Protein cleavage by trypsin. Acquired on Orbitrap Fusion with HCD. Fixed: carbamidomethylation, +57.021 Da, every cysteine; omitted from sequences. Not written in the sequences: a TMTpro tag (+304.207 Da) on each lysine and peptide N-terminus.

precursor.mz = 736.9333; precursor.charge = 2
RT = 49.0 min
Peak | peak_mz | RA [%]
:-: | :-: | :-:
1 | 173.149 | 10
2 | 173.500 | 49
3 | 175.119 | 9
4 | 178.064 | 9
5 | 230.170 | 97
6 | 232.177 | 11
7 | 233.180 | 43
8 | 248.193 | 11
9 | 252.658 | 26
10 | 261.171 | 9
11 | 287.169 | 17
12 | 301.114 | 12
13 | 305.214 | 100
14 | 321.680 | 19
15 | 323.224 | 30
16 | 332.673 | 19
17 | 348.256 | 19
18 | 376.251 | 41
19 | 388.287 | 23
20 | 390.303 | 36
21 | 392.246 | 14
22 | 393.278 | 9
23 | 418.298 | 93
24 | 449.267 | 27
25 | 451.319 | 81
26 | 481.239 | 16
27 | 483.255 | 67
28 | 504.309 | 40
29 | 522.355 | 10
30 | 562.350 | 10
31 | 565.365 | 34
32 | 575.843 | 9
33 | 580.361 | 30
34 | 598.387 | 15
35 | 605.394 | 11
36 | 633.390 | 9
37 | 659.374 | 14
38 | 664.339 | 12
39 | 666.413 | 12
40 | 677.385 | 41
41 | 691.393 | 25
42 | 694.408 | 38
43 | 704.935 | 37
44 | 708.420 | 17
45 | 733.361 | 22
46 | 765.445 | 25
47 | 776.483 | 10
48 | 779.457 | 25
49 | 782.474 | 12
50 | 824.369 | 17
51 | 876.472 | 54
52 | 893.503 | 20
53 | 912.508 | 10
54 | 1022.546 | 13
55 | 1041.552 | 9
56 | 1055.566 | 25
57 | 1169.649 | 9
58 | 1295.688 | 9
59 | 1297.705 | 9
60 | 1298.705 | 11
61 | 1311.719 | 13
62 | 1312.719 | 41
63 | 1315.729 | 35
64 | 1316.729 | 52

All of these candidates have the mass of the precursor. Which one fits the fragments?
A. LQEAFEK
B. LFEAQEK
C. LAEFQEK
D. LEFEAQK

Best fit: B

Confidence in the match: 0.99
Peak identities: 451.319 [y(1)]; 580.361 [y(2)]; 708.420 [y(3)]; 779.457 [y(4)]; 1055.566 [y(6)]; 418.298 [b(1)]; 565.365 [b(2)]; 694.408 [b(3)]; 765.445 [b(4)]; 893.503 [b(5)]; 1022.546 [b(6)]; 562.350 [y(2)-H2O]; 691.393 [y(3)-NH3]; 876.472 [b(5)-NH3]; 390.303 [a(1)]; 666.413 [a(3)]; 305.214 [cleaved tag]